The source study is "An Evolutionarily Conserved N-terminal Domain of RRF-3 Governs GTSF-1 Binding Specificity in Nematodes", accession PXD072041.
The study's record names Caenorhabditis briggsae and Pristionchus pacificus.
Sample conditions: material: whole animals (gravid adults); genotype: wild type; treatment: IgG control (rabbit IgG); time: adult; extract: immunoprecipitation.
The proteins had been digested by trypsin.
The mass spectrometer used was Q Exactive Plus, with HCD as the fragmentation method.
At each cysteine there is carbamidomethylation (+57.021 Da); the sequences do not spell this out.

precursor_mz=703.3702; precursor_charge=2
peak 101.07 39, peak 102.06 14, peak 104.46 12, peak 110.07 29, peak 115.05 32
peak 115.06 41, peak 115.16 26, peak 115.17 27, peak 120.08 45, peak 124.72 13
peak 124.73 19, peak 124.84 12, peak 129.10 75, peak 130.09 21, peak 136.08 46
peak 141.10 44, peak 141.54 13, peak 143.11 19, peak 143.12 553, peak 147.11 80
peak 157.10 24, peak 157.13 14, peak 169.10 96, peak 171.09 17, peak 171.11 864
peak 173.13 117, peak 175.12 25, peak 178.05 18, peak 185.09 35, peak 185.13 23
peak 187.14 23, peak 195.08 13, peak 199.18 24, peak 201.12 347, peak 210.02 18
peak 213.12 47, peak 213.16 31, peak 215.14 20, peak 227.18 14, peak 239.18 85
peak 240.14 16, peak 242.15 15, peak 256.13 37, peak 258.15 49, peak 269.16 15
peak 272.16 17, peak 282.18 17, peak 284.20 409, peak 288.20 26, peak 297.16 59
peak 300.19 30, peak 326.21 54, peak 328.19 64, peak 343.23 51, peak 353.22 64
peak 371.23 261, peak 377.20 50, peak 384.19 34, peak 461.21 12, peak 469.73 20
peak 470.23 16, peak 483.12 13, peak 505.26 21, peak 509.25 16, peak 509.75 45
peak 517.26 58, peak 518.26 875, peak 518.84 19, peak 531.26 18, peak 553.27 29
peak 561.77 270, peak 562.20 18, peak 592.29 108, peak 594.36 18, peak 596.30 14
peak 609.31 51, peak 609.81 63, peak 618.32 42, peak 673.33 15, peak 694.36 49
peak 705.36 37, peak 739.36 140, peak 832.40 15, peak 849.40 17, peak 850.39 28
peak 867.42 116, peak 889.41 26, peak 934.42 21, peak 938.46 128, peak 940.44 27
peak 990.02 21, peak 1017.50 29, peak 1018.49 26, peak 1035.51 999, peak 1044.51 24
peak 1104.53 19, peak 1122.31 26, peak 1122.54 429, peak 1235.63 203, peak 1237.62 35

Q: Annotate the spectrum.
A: {"147.11": "y1", "377.20": "y3", "505.26": "y4", "592.29": "y5", "739.36": "y6", "867.42": "y7", "938.46": "y8", "469.73": "y8++", "1035.51": "y9", "518.26": "y9++", "1122.54": "y10", "561.77": "y10++", "1235.63": "y11", "618.32": "y11++", "171.11": "b2", "284.20": "b3", "371.23": "b4", "129.10": "y1-H2O", "130.09": "y1-NH3", "258.15": "y2-H2O", "850.39": "y7-NH3", "1017.50": "y9-H2O", "1018.49": "y9-NH3", "509.25": "y9-H2O++", "509.75": "y9-NH3++", "1104.53": "y10-H2O", "553.27": "y10-NH3++", "609.31": "y11-H2O++", "353.22": "b4-H2O", "143.12": "a2", "343.23": "a4", "694.36": "prec-H2O++", "141.10": "internal-PA-CO", "157.10": "internal-SP-CO", "169.10": "internal-PA", "173.13": "internal-LS-CO", "185.09": "internal-SP", "201.12": "internal-LS", "213.16": "internal-VL", "256.13": "internal-SPA", "297.16": "internal-PAQ", "300.19": "internal-VLS", "384.19": "internal-SPAQ", "101.07": "Q immonium", "102.06": "E immonium", "120.08": "F immonium", "609.81": "y11-H2O++ isotope"}

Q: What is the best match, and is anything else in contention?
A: AVLSPAQFSQTEK (very strong)